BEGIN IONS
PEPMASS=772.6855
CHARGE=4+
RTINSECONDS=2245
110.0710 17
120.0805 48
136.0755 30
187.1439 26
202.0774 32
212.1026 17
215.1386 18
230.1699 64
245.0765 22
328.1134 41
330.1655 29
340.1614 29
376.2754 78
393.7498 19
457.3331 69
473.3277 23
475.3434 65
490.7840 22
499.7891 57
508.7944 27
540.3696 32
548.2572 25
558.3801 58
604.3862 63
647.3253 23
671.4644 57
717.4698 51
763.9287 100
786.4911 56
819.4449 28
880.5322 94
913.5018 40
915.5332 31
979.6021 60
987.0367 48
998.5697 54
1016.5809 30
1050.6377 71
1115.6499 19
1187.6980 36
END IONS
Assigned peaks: 110.0710 imm. H; 120.0805 imm. F; 136.0755 imm. Y; 187.1439 int(TL-CO); 212.1026 int(PN); 215.1386 int(TL); 230.1699 intact tag; 245.0765 int(DE); 330.1655 int(TLD); 340.1614 int(PNQ); 376.2754 y1; 393.7498 b5++; 457.3331 b2; 475.3434 y2; 499.7891 b7-H2O++; 508.7944 b7++; 540.3696 b3-H2O; 548.2572 int(PNQHA); 558.3801 b3; 604.3862 y3; 647.3253 int(PNQHAV); 671.4644 b4; 717.4698 y4; 763.9287 y11++; 786.4911 b5; 819.4449 y12-H2O++; 880.5322 y5; 913.5018 y14++; 915.5332 b6; 979.6021 y6; 987.0367 y15++; 998.5697 b7-H2O; 1016.5809 b7; 1050.6377 y7; 1115.6499 b8; 1187.6980 y8
Possible peptides:
1) K[TMT6plex]VTLDETVFGIEPNQHAVYLEVK[TMT6plex] (prob. 99%)
Modifications: a TMT 6/10/11-plex tag on K1 and a TMT 6/10/11-plex tag on K23
Molecular formula: C136[13C]8H229N31[15N]2O41
Monoisotopic mass: 3086.7058 Da
Mass error: +2.3 ppm
Intensity explained: 93%
Cleavages seen: 17 of 22
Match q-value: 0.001
Neutral mass: 3086.713 Da
Residues whose order the peaks leave open: K1-V2, G10-E12, P13-Q15

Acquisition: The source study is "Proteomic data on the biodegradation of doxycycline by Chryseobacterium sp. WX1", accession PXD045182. organism=Chryseobacterium sp. P567. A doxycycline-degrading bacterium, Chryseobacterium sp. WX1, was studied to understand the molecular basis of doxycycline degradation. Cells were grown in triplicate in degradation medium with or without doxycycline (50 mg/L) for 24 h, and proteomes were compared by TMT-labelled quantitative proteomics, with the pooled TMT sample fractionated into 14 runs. Recorded for this sample: strain: WX1; material: cells; time: 24 h; medium: doxycycline degradation medium. The enzyme used for digestion was trypsin. Mass spectrometer Orbitrap Exploris 480, fragmentation HCD.